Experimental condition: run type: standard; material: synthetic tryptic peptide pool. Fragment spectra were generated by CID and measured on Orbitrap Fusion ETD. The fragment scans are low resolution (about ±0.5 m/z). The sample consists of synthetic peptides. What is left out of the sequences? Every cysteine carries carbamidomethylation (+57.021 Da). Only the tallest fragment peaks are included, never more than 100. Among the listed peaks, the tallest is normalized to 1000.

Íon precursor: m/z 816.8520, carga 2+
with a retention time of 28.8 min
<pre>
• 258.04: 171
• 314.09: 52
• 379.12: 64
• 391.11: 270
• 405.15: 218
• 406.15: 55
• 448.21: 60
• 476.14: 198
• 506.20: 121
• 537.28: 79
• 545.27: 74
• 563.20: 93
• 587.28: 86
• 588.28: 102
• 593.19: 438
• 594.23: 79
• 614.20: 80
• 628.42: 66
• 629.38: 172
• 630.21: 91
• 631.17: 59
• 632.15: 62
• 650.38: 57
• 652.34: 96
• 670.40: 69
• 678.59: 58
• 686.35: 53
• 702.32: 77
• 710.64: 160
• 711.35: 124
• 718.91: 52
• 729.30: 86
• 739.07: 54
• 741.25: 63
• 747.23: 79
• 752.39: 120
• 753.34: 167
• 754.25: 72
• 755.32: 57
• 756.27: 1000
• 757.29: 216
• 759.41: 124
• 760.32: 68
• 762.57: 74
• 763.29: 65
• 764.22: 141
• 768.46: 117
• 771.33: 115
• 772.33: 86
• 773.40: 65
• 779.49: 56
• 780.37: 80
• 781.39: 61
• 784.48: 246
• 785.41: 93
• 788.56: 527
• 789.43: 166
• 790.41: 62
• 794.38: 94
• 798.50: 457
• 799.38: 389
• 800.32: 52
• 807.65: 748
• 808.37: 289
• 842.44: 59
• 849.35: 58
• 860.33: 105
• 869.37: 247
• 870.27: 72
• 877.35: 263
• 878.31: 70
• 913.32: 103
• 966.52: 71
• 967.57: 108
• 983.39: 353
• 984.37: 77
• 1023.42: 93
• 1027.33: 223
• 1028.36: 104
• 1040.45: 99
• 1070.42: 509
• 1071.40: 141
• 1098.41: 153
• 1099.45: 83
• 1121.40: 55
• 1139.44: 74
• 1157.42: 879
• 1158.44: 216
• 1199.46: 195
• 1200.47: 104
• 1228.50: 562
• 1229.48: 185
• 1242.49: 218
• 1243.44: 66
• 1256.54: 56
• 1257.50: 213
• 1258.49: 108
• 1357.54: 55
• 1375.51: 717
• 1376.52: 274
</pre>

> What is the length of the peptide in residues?
Length: 14 residues.

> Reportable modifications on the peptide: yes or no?
No, there is none to report.

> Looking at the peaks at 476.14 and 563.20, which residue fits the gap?
The spacing of 87.06 matches serine (S), whose residue mass is 87.03.

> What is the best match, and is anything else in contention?
1. PCFASSNIYSDSER 99%

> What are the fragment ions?
756.27 y6 | 1157.42 y10 | 807.65 p-18^2 | 1375.51 y12 | 1228.50 y11 | 1070.42 y9 | 593.19 y5 | 983.39 y8 | 1376.52 y12 iso1 | 391.11 y3 | 877.35 b8 | 869.37 y7 | 405.15 b3 | 1242.49 b11 | 757.29 y6 iso1 | 1158.44 y10 iso1 | 476.14 b4 | 1229.48 y11 iso1 | 258.04 b2 | 1071.40 y9 iso1 | 764.22 b7 | 506.20 y4 | 768.46 y13^2 | 860.33 b8-17 | 1040.45 b9 | 1023.42 b9-17 | 563.20 b5 | 594.23 y5 iso1 | 747.23 b7-17 | 984.37 y8 iso1 | 1139.44 y10-18 | 545.27 b5-18 | 870.27 y7 iso1 | 878.31 b8 iso1 | 1243.44 b11 iso1 | 632.15 b6-18 | 448.21 a4 | 849.35 a8 | 1357.54 y12-18 | 406.15 b3 iso1

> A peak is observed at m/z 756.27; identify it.
m/z 756.27, ion y6, the last 6 residues (YSDSER), charge 1+.

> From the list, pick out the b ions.
b2, b3, b4, b5, b7, b8, b9 and b11.

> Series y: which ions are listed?
y3, y4, y5, y6, y7, y8, y9, y10, y11, y12 and y13.

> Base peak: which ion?
The annotation at m/z 756.27 is y6, which stands for the last 6 residues (YSDSER), charge 1+.